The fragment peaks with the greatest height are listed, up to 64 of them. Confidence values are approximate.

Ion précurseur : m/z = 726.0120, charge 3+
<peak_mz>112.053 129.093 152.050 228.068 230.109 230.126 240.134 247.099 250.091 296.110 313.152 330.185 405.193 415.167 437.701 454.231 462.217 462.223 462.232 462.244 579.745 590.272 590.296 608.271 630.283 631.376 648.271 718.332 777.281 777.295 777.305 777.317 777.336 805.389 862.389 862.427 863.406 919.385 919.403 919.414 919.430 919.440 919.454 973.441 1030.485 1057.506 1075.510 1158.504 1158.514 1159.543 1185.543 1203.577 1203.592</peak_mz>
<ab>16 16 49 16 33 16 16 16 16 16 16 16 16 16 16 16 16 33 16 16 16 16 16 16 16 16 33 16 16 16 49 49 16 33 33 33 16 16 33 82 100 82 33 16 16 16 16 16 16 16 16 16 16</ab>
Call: M[Oxidation]VGESQEPVGAGVGGSQQGGSNK [very likely, 90%]
Calculated mass: 2174.9862 Da
Precursor mass error: +12.8 ppm
Share of listed intensity explained: 35%
Bond coverage: 10 of 22
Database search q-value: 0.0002
Precursor neutral mass: 2175.014 Da
Fragment matches:
mz,ion
919.430,y10
777.305,b7
648.271,b6
805.389,y8
862.389,y9
240.134,b3-CH4SO
330.185,y3-H2O
415.167,b4-H2O
454.231,int(QEPV)
462.232,y5
590.296,y6
863.406,y19-H2O++
973.441,b9
1057.506,y12-H2O
1075.510,y12
1158.514,b12
1185.543,y14-H2O
1203.577,y14

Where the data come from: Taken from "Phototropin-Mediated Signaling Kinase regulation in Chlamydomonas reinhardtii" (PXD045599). The sample under study is from Chlamydomonas reinhardtii. Protease used: trypsin. Instrument = TripleTOF 5600.